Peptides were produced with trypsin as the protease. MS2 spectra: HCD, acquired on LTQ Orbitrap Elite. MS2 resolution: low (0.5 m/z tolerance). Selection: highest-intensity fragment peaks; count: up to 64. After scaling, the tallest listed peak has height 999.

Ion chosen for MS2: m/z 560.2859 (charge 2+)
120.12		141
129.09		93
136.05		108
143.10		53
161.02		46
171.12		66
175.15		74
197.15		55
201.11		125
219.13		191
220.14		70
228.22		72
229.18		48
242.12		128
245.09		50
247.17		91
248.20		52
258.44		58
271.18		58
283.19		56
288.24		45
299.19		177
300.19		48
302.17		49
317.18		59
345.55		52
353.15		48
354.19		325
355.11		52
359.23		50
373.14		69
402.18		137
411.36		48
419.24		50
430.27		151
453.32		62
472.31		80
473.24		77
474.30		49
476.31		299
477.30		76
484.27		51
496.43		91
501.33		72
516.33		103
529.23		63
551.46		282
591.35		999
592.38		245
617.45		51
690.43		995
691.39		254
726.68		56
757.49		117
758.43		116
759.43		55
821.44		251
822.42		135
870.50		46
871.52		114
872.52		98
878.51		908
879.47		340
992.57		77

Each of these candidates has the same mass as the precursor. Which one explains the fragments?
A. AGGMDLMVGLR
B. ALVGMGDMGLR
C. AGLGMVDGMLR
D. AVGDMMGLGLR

The answer is AGLGMVDGMLR, option C. Compare the matched b and y ions: 7 for A, 7 for B, 16 for C and 7 for D.

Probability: 99%
Peak identities: 591.35 is y5 | 690.43 is y6 | 878.51 is y8 | 879.47 is y8 isotope | 476.31 is y4 | 551.46 is p-H2O++ | 691.39 is y6 isotope | 821.44 is y7 | 592.38 is y5 isotope | 299.19 is b4 | 430.27 is b5 | 822.42 is y7 isotope | 242.12 is b3 | 129.09 is b2 | 496.43 is y9++ | 477.30 is y4 isotope | 175.15 is y1 | 501.33 is a6 | 529.23 is b6 | 419.24 is y3 | 411.36 is y7++ | 288.24 is y2